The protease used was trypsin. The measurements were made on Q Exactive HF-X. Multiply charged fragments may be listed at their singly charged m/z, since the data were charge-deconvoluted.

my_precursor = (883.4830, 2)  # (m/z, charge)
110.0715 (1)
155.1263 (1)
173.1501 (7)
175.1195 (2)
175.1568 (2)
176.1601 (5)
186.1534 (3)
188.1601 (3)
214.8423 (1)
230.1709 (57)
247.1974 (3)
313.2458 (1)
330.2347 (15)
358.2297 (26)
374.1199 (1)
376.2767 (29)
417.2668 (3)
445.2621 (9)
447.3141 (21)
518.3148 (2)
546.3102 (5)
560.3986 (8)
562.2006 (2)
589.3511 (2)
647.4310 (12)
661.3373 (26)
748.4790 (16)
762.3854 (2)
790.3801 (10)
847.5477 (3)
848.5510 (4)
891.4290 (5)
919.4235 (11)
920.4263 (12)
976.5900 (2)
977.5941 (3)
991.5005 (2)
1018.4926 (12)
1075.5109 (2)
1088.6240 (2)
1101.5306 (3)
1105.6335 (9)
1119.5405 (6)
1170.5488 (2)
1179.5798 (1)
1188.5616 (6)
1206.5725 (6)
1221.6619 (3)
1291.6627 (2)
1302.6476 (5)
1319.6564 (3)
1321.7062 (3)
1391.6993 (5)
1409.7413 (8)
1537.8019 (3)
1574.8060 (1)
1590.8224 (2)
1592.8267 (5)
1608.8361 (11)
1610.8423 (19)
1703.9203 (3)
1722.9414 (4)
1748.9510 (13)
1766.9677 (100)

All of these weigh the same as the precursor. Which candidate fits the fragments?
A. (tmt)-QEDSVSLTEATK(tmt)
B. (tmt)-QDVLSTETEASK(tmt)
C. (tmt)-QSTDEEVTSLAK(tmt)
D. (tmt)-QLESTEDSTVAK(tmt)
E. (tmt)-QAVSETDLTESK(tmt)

Choice C, (tmt)-QSTDEEVTSLAK(tmt). The number of matched b and y ions is 2 for A, 2 for B, 19 for C, 6 for D and 2 for E.

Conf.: very strong, 99%
Annotated peaks: tag ion at 230.1709, a1 at 330.2347, b1 at 358.2297, DEE internal at 374.1199, y1 at 376.2767, a2 at 417.2668, b2 at 445.2621, y2 at 447.3141, a3 at 518.3148, b3 at 546.3102, y3 at 560.3986, y4 at 647.4310, b4 at 661.3373, y5 at 748.4790, a5 at 762.3854, b5 at 790.3801, y6 at 847.5477, a6 at 891.4290, b6 at 919.4235, b6 isotope at 920.4263, y7 at 976.5900, b7 at 1018.4926, b8-H2O at 1101.5306, y8 at 1105.6335, b8 at 1119.5405, b9-H2O at 1188.5616, b9 at 1206.5725, a10 at 1291.6627, b10 at 1319.6564, y10 at 1321.7062